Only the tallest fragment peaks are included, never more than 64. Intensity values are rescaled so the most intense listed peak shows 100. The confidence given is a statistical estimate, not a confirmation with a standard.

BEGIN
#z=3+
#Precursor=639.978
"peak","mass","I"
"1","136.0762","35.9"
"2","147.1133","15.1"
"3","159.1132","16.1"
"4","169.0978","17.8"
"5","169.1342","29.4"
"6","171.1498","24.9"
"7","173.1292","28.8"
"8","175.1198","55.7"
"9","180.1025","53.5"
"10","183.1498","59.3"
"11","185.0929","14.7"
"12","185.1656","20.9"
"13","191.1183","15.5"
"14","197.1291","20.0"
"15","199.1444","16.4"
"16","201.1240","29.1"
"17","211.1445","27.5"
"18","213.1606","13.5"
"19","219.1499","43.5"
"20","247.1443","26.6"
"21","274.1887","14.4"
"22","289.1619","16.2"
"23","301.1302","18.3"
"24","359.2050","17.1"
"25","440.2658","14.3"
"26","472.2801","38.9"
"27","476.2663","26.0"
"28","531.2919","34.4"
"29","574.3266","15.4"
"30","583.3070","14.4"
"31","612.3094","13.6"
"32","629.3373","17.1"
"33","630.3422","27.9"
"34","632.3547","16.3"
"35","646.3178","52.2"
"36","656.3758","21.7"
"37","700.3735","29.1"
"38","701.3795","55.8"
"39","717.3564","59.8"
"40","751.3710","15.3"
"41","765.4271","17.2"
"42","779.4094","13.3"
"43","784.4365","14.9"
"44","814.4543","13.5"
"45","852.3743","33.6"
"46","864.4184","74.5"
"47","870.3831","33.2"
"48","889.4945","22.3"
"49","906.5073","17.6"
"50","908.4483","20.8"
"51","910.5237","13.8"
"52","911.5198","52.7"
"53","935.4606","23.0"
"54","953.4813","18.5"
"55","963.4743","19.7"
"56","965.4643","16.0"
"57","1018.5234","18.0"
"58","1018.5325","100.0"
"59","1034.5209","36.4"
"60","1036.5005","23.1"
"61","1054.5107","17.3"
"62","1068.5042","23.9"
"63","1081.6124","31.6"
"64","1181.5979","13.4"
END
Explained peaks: 175.1198 (y(1) +R), 289.1619 (y(2) +N), 531.2919 (y(4) +LE), 646.3178 (y(5) +D), 717.3564 (y(6) +A), 864.4184 (y(7) +F), 935.4606 (y(8) +A), 870.3831 (b(11)), 1054.5107 (b(13) +LA), 852.3743 (b(11)-H2O), 965.4643 (b(12)-H2O), 1036.5005 (b(13)-H2O)
Best hit: AAFGHGGAGGSLAFADLENR
Certainty: probable
Alternative assignments: none close
Mods: none
Calculated monoisotopic mass: 1916.9129 Da
Intensity explained: 25%
Cleavages seen: 8 of 19
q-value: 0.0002
From protein: Beta-lactamase (ampC, A0ABY3Z5A0)
Species: Streptomyces rimosus
Order not shown by the fragments: A1-S11, L17-E18

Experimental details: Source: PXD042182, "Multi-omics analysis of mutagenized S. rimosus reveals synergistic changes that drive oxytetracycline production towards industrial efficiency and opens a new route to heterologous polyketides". In terms of species, the sample is from Streptomyces rimosus subsp. rimosus. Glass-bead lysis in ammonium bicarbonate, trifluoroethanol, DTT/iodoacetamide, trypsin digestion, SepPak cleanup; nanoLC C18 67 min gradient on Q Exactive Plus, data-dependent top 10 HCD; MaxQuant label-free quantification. Conditions of this sample: material: cells. The proteins underwent trypsin digestion. Fragment peaks have been charge-reduced to 1+ wherever their charge could be determined.